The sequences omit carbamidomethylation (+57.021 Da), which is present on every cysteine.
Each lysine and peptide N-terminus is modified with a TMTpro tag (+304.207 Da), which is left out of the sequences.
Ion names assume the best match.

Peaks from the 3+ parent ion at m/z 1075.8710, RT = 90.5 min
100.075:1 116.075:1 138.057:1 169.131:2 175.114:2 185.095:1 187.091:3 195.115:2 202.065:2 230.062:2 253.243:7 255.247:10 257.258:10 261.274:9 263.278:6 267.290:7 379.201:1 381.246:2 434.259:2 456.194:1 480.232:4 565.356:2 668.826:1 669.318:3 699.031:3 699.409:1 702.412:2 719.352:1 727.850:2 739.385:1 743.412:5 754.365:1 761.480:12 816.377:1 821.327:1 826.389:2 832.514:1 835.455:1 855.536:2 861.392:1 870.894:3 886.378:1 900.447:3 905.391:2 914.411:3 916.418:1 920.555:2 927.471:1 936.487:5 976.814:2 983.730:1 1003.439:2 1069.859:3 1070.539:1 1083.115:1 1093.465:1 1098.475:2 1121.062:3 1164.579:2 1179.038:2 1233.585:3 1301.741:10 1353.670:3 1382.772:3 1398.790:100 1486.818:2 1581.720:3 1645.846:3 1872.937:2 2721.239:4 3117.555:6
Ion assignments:
381.246	y4²⁺
434.259	b1
565.356	y2
743.412	y12²⁺
761.480	y4
832.514	y5
927.471	y15-H2O²⁺
936.487	y15²⁺
1069.859	prec-H2O³⁺
1301.741	y10
1398.790	y11
1645.846	y13
Leading candidate: EAYSGSSGPVDPECSPPPSTSAPVNK
Estimated probability: 0.90
Modified residues: only the fixed ones
Precursor error: +3.7 ppm
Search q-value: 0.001
Protein: Actin filament-associated protein 1 (Afap1, A0A8C2MWP3)
Organism: Cricetulus griseus

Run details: The sample derives from Cricetulus griseus. Recorded for this sample: run type: fraction series; strain: CHO-K1 GS; material: cells; extract: tryptic peptides, high pH reversed-phase fraction; fraction: fraction 2. Proteolysis was carried out with trypsin. The mass spectrometer used for acquisition was timsTOF Pro.